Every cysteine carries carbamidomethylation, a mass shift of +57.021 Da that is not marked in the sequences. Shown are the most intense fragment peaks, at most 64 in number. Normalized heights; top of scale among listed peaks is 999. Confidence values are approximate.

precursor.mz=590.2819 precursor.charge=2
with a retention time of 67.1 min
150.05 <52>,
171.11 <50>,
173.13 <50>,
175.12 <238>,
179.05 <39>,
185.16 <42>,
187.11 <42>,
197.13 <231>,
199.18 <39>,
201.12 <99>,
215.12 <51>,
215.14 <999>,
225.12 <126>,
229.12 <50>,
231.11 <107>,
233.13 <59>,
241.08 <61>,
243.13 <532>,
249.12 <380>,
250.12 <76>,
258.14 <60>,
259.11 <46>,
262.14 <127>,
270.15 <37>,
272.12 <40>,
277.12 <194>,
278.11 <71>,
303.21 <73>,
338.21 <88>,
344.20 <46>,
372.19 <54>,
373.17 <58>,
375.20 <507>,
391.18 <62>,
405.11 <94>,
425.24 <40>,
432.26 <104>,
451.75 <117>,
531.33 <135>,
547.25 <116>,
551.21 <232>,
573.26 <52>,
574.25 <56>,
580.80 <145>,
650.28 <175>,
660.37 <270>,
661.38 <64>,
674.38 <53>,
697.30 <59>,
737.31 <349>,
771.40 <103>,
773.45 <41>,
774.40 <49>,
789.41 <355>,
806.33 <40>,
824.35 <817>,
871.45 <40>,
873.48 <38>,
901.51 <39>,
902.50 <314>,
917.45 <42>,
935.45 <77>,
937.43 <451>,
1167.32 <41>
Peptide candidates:
  ELLSSVCEDK - 0.99
Modified residues: only the fixed ones | Monoisotopic mass: 1178.5489 Da | Precursor mass error: +0.3 ppm | Explained intensity: 47% | Bonds covered: 7 of 9 | Protein match: ABC transporter (abcT2, O66871) | Residues: 96-105
Annotation:
150.05 <52> unknown,
171.11 <50> unknown,
173.13 <50> int. LS-CO,
175.12 <238> unknown,
179.05 <39> unknown,
185.16 <42> unknown,
187.11 <42> int. SV,
197.13 <231> unknown,
199.18 <39> unknown,
201.12 <99> int. LS,
215.12 <51> unknown,
215.14 <999> a2,
225.12 <126> b2-H2O,
229.12 <50> unknown,
231.11 <107> unknown,
233.13 <59> unknown,
241.08 <61> unknown,
243.13 <532> b2,
249.12 <380> unknown,
250.12 <76> unknown,
258.14 <60> unknown,
259.11 <46> unknown,
262.14 <127> y2,
270.15 <37> unknown,
272.12 <40> unknown,
277.12 <194> unknown,
278.11 <71> unknown,
303.21 <73> unknown,
338.21 <88> b3-H2O,
344.20 <46> unknown,
372.19 <54> unknown,
373.17 <58> y3-H2O,
375.20 <507> unknown,
391.18 <62> y3,
405.11 <94> int. CED,
425.24 <40> b4-H2O,
432.26 <104> unknown,
451.75 <117> unknown,
531.33 <135> unknown,
547.25 <116> unknown,
551.21 <232> y4,
573.26 <52> unknown,
574.25 <56> unknown,
580.80 <145> unknown,
650.28 <175> y5,
660.37 <270> unknown,
661.38 <64> unknown,
674.38 <53> unknown,
697.30 <59> unknown,
737.31 <349> y6,
771.40 <103> unknown,
773.45 <41> unknown,
774.40 <49> unknown,
789.41 <355> unknown,
806.33 <40> y7-H2O,
824.35 <817> y7,
871.45 <40> unknown,
873.48 <38> unknown,
901.51 <39> unknown,
902.50 <314> unknown,
917.45 <42> unknown,
935.45 <77> unknown,
937.43 <451> y8,
1167.32 <41> unknown

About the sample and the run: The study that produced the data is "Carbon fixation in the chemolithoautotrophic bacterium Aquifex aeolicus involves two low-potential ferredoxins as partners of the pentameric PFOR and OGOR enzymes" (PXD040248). Organism of origin: Aquifex aeolicus. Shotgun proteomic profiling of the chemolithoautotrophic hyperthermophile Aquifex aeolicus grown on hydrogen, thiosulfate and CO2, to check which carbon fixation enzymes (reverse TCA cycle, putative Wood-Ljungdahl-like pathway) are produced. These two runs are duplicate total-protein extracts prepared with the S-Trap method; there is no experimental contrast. Conditions of this sample: strain: VF5; material: cells; medium: SME mineral medium with thiosulfate under H2/CO2; time: late exponential phase; extract: total protein extract (5% SDS), S-Trap digestion. Proteins were subjected to digestion with trypsin. Acquisition: HCD on Q Exactive.